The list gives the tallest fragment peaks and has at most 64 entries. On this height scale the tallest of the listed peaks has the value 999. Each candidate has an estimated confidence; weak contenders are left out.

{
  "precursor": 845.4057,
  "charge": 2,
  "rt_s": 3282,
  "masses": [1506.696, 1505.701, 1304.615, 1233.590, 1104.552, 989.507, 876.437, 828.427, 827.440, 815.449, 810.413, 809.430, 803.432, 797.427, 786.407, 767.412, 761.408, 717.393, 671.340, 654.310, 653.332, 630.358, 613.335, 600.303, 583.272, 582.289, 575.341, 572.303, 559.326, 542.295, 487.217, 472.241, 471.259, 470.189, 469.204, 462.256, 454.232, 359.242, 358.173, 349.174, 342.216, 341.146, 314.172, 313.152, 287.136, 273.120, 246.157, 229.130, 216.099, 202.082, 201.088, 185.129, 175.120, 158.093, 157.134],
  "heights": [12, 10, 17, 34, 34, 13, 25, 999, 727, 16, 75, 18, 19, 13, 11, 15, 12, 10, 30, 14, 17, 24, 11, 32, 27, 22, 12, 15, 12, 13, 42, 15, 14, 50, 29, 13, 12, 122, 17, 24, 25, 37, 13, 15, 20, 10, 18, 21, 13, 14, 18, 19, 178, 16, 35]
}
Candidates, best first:
#1 ALSNAEDLDADLISDK (probable, 90%)
Formula: C70H116N18O30; Mass error: -8.1 ppm; Share of listed intensity explained: 8%; Bonds covered: 9 of 15; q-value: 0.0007; Peptide ends: one end was not made by the enzyme
Interpreted peaks:
157.134,a2
185.129,b2
349.174,y3
462.256,y4
575.341,y5
761.408,y7
876.437,y8
1104.552,y10
1233.590,y11
1304.615,y12
1505.701,y14
1506.696,y14+i

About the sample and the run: Digestion enzyme: trypsin. Which instrument and fragmentation? Orbitrap Fusion and HCD.